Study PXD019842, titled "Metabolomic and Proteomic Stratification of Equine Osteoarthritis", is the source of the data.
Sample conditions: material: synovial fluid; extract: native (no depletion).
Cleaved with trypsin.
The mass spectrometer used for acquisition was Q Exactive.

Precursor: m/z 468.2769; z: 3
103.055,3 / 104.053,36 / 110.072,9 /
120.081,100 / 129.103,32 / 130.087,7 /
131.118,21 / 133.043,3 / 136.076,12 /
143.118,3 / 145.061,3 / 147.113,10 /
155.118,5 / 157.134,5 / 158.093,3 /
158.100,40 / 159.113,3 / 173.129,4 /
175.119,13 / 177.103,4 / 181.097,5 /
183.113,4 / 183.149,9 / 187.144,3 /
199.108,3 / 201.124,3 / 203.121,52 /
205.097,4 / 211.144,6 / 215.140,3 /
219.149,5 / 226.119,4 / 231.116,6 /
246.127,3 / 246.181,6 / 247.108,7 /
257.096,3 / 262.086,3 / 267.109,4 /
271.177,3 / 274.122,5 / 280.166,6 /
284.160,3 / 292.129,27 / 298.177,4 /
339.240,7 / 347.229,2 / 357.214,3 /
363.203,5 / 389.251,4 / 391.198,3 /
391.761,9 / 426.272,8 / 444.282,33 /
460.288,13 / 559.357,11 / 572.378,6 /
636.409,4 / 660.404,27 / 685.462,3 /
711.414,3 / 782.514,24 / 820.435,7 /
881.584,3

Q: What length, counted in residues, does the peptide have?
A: Residue count: 13.

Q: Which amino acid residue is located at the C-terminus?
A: It is lysine (K).

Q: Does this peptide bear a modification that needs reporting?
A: No, nothing to report.

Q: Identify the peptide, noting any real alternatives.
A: MVSGFVPLKPTVK
Confidence: confident

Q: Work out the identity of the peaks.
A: Imm-M 104.053, Imm-F 120.081, y1-H2O 129.103, y1-NH3 130.087, int(SG) 145.061, y1 147.113, int(TV-CO) 173.129, int(GF-CO) 177.103, int(PT-H2O) 181.097, int(TV-H2O) 183.113, int(PL-CO) 183.149, int(PT) 199.108, int(TV) 201.124, a2 203.121, int(GF) 205.097, int(PL) 211.144, b2 231.116, y2 246.181, int(PTV-H2O) 280.166, int(SGF) 292.129, int(PTV) 298.177, int(PLK) 339.240, y3 347.229, int(VSGF) 391.198, y7++ 391.761, y4-H2O 426.272, y4 444.282, y5 572.378, int(PLKPTV) 636.409, y6 685.462, y7 782.514, y8 881.584
Another precursor seems to contribute: LC(cam)TVATLR (2+, m/z 467.26): y1 175.119, b2 274.122, y3 389.251, y4 460.288, y5 559.357, y6 660.404, y7 820.435